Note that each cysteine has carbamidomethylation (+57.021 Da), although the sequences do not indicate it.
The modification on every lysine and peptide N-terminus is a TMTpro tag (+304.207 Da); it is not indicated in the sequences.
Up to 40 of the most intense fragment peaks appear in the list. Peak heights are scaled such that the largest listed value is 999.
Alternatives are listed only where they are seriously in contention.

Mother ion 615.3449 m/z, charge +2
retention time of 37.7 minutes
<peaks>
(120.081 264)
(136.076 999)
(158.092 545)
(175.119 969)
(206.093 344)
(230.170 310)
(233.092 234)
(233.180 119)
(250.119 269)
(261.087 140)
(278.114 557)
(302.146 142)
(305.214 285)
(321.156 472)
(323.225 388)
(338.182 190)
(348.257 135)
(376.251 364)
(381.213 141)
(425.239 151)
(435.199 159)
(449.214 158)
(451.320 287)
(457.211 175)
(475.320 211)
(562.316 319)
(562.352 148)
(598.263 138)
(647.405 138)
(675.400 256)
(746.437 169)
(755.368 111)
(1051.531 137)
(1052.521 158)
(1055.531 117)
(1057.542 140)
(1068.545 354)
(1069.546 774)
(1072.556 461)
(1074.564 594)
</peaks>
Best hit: AVSTTFGSR (almost certain)
Chemical formula: C47[13C]7H89N13[15N]2O17
Matched intensity: 29%
Backbone bonds with an ion: 4 of 8
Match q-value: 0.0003
Neutral mass: 1228.675 Da
Residues the ladder does not order: T4-S8
Interpreted peaks:
<peaks>
(120.081 264) (Imm-F)
(136.076 999) (?)
(158.092 545) (y1-NH3)
(175.119 969) (y1)
(206.093 344) (?)
(230.170 310) (?)
(233.092 234) (?)
(233.180 119) (?)
(250.119 269) (?)
(261.087 140) (?)
(278.114 557) (?)
(302.146 142) (y3-NH3)
(305.214 285) (intact tag)
(321.156 472) (?)
(323.225 388) (?)
(338.182 190) (?)
(348.257 135) (a1)
(376.251 364) (b1)
(381.213 141) (?)
(425.239 151) (?)
(435.199 159) (?)
(449.214 158) (y4-NH3)
(451.320 287) (?)
(457.211 175) (?)
(475.320 211) (b2)
(562.316 319) (?)
(562.352 148) (b3)
(598.263 138) (?)
(647.405 138) (?)
(675.400 256) (?)
(746.437 169) (b5-H2O)
(755.368 111) (y7)
(1051.531 137) (?)
(1052.521 158) (?)
(1055.531 117) (?)
(1057.542 140) (?)
(1068.545 354) (?)
(1069.546 774) (?)
(1072.556 461) (?)
(1074.564 594) (?)
</peaks>

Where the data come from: This sample is of Mus musculus origin. Cells were lysed, digested, desalted and labelled with TMT16, then pooled. The pool was separated by high-pH HPLC into 40 fractions concatenated to 20. Phosphopeptides were enriched with TiO2 and analysed on a Q Exactive HF. Experimental condition: run type: fraction series; material: leukemia cells from xenograft; health: CRLF2-rearranged Ph-like B-cell acute lymphoblastic leukemia; treatment: ruxolitinib in vivo; extract: TiO2 phosphopeptide enrichment; mixed channels: ruxolitinib 0, 3, 7, 28, 56 days in two xenograft models; fraction: 20. Protease used: trypsin. Setup: Q Exactive HF, HCD.